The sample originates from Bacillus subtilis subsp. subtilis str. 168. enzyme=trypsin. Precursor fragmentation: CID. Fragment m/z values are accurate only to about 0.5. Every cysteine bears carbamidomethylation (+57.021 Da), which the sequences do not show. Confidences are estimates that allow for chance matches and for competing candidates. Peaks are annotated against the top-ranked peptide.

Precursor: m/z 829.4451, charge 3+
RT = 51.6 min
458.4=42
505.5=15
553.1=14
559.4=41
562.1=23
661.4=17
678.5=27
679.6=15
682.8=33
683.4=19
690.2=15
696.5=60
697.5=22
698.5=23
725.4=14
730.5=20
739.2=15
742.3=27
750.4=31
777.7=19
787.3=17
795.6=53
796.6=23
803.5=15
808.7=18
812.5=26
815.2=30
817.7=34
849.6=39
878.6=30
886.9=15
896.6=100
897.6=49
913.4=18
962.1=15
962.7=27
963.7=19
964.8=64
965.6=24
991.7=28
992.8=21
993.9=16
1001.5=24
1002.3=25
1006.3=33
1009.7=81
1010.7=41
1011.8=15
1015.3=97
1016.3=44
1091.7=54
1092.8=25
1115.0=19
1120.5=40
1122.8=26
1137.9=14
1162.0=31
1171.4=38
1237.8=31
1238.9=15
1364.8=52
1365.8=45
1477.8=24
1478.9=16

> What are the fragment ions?
458.4 (y4+), 505.5 (y9++), 559.4 (y5+), 562.1 (y10++), 678.5 (y6-H2O+), 679.6 (y6-H2O+ 13C), 682.8 (b12++), 696.5 (y6+), 697.5 (y6+ 13C), 698.5 (y13++), 730.5 (b13-H2O++), 750.4 (b6+), 795.6 (y7+), 796.6 (y7+ 13C), 849.6 (b7+), 896.6 (y8+), 897.6 (y8+ 13C), 962.7 (b8+), 963.7 (b8+ 13C), 964.8 (b17++), 991.7 (y9-H2O+), 992.8 (y9-H2O+ 13C), 1009.7 (y9+), 1010.7 (y9+ 13C), 1015.3 (b18++), 1091.7 (b9+), 1092.8 (b9+ 13C), 1120.5 (b20++), 1122.8 (y10+), 1237.8 (y11+), 1238.9 (y11+ 13C), 1364.8 (b12+), 1365.8 (b12+ 13C), 1477.8 (b13+), 1478.9 (b13+ 13C)

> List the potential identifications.
1) SRTFEEVLESADIITVHTPLTK (very high)

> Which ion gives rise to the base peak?
The peak at m/z 896.6 comes from y8+, that is, the last 8 residues (TVHTPLTK), charge 1+.